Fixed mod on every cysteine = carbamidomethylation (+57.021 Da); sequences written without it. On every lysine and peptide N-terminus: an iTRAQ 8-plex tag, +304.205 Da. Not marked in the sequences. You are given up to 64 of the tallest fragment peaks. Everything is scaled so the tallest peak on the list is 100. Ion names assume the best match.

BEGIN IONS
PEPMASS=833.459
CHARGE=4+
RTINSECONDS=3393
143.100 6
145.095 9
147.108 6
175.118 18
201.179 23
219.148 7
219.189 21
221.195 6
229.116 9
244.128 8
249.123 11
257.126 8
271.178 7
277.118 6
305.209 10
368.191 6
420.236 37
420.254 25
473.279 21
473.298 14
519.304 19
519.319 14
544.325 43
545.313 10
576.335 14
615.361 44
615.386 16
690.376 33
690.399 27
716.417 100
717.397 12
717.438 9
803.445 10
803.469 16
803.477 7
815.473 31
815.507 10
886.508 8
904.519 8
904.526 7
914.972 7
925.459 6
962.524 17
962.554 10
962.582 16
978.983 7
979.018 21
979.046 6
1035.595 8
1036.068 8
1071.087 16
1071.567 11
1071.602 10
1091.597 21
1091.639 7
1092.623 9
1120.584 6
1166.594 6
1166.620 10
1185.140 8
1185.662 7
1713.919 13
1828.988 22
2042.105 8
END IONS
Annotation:
ion	m/z
y1	175.118
TAA internal	244.128
TF internal	249.123
AAN internal	257.126
y2-17	271.178
EF internal	277.118
b1	420.236
y4	473.279
b2	519.304
y5	544.325
b3	576.335
y6	615.361
b4	690.376
y7	716.417
b5	803.445
y8	815.473
b6-18	886.508
b6	904.519
b11^2+	914.972
y9	962.554
b12^2+	979.018
b14^2+	1071.087
y10	1091.597
b15^2+	1120.584
b8	1166.594
b16^2+	1185.140
b10	1713.919
b11	1828.988
Putative IDs:
1. DVGNLTFDKDDQLAVEFVTAAANIR, probability 99%
Bonds covered: 19 of 24 | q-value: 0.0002 | Precursor neutral mass: 3329.807 Da | Stretches of unproven order: F7-D8, K9-D10, L13-A14, A22-I24

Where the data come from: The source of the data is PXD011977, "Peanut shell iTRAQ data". Sample species: Arachis hypogaea. Experimental condition: run type: fraction series; material: shell; extract: high-pH reversed-phase peptide fraction; itraq channels: mixed treatment conditions. Digested with trypsin. The experiment used TripleTOF 5600 as its mass spectrometer.